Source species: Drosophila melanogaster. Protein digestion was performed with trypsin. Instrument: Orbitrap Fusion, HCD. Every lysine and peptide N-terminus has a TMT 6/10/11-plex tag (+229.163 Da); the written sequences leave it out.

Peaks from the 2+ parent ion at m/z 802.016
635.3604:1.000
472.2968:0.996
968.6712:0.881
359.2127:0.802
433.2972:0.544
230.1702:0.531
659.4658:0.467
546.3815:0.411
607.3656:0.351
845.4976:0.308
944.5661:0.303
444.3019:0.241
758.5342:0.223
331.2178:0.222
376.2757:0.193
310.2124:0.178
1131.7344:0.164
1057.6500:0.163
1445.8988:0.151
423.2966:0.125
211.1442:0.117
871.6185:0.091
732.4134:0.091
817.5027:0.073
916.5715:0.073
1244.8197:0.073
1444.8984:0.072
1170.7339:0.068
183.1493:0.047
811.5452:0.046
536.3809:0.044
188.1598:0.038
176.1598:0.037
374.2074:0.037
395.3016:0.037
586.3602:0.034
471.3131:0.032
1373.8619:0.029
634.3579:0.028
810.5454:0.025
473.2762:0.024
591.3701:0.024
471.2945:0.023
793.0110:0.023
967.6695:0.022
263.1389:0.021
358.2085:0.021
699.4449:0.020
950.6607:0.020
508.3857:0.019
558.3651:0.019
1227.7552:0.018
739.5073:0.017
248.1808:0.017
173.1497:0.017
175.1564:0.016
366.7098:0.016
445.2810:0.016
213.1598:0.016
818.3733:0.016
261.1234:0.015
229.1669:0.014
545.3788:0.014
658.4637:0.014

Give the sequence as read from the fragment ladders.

Precursor (2+) at m/z 802.016: neutral mass 1602.017 Da.

y series, read from the C-terminus, beginning at water plus a proton (19.018):
y1 376.2757: +357.2579 = K(+229.16)
y2 433.2972: +57.0215 = G
y3 546.3815: +113.0843 = L/I
y4 659.4658: +113.0843 = L/I
y5 758.5342: +99.0684 = V
y6 871.6185: +113.0843 = L/I
y7 968.6712: +97.0527 = P
y8 1131.7344: +163.0632 = Y
y9 1244.8197: +113.0853 = L/I
Whole peptide (MH+) minus the last y ion: 358.21 = E with the terminal +229.16

b series, read from the N-terminus, beginning at a proton (1.007):
b1 359.2127: +358.2054 = E with the terminal +229.16
b2 472.2968: +113.0841 = L/I
b3 635.3604: +163.0636 = Y
b4 732.4134: +97.0530 = P
b5 845.4976: +113.0842 = L/I
b6 944.5661: +99.0685 = V
b7 1057.6500: +113.0839 = L/I
b8 1170.7339: +113.0839 = L/I
b9 1227.7552: +57.0213 = G
From the final b ion to the full peptide (MH+, water subtracted): 357.26 = K(+229.16)

matched_peptide = ELYPLVLLGK; calculated_mass = 1602.016 Da. The steps do not tell L from I, so the letters chosen there are not shown by the ladders.

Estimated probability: 0.99
Interpreted peaks: 635.3604 [b3]; 472.2968 [b2]; 968.6712 [y7]; 359.2127 [b1]; 433.2972 [y2]; 230.1702 [intact tag]; 659.4658 [y4]; 546.3815 [y3]; 607.3656 [a3]; 845.4976 [b5]; 944.5661 [b6]; 444.3019 [a2]; 758.5342 [y5]; 331.2178 [a1]; 376.2757 [y1]; 310.2124 [int. PLV]; 1131.7344 [y8]; 1057.6500 [b7]; 423.2966 [int. PLVL]; 211.1442 [int. PL]; 871.6185 [y6]; 732.4134 [b4]; 817.5027 [a5]; 916.5715 [a6]; 1244.8197 [y9]; 1170.7339 [b8]; 183.1493 [int. PL-CO]; 536.3809 [int. PLVLL]; 374.2074 [int. LYP]; 473.2762 [int. YPLV]; 793.0110 [p-H2O(2+)]; 1227.7552 [b9]; 213.1598 [int. LV]; 261.1234 [int. YP]